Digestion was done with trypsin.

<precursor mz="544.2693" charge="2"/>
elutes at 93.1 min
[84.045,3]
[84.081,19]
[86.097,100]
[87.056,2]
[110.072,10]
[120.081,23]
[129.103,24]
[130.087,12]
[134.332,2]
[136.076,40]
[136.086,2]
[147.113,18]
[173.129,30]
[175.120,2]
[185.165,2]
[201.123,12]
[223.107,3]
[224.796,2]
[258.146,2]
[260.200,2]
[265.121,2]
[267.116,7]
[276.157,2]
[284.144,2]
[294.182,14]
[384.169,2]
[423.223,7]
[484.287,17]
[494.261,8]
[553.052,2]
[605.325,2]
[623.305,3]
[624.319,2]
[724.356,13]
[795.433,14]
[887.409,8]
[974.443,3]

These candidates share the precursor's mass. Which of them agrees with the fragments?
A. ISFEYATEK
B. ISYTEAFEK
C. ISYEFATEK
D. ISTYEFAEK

Choice B (ISYTEAFEK). How many b and y ions match? 5 for A, 9 for B, 6 for C and 7 for D.

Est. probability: 0.99
Peak assignments: immonium E-H2O = 84.045, immonium K-NH3 = 84.081, immonium L/I = 86.097, immonium F = 120.081, y1-H2O = 129.103, y1-NH3 = 130.087, immonium Y = 136.076, y1 = 147.113, a2 = 173.129, b2 = 201.123, y2-H2O = 258.146, y2 = 276.157, y3 = 423.223, y4 = 494.261, y5 = 623.305, y6 = 724.356, y7 = 887.409, y8 = 974.443